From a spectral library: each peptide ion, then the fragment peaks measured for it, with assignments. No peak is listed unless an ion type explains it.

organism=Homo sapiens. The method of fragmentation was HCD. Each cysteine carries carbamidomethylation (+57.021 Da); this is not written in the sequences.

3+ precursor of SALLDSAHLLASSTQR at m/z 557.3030
101.072;120 (imm. Q)
110.072;301 (imm. H)
131.082;999 (a2)
157.134;214 (int(AL-CO))
159.077;811 (b2)
175.120;384 (y1)
185.129;272 (int(AL))
199.181;538 (int(LL-CO))
227.176;271 (int(LL))
251.151;126 (int(HL))
272.161;429 (b3)
298.213;285 (int(ALL))
411.164;256 (int(DSAH))
491.259;134 (y4)
506.782;391 (y9^2)
578.291;406 (y5)
585.817;229 (y11^2)
643.331;839 (y12^2)
649.328;710 (y6)
699.872;892 (y13^2)
756.415;510 (y14^2)
762.414;904 (y7)
875.500;479 (y8)
Estimated confidence: 99%

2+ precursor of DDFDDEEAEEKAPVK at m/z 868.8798
102.056;76 (imm. E)
120.081;999 (imm. F)
129.102;495 (y1-H2O)
130.087;164 (y1-NH3)
147.113;381 (y1)
169.134;78 (int(PV-CO))
197.130;66 (int(PV))
203.067;117 (a2)
217.082;64 (int(DE-CO))
231.061;348 (b2)
235.108;80 (int(DF-CO))
245.077;69 (int(DE))
259.093;61 (int(EE))
263.103;127 (int(DF))
343.234;761 (y3)
378.130;343 (b3)
414.271;394 (y4)
475.144;71 (b4-H2O)
493.155;211 (b4)
542.369;176 (y5)
590.172;66 (b5-H2O)
608.182;195 (b5)
622.805;131 (y11^2)
671.410;231 (y6)
680.320;93 (y12^2)
737.226;131 (b6)
753.854;222 (y13^2)
754.354;256 (y13^2 isotope)
800.452;295 (y7)
811.362;72 (y14^2)
848.257;62 (b7-H2O)
860.371;178 (p-NH3^2)
866.267;103 (b7)
871.488;518 (y8)
937.313;60 (b8)
1000.533;392 (y9)
1066.354;77 (b9)
1129.576;252 (y10)
1195.396;61 (b10)
1244.606;224 (y11)
1359.632;263 (y12)
1376.505;77 (b12-H2O)
1394.519;207 (b12)
1590.622;74 (b14)
Estimated confidence: 99%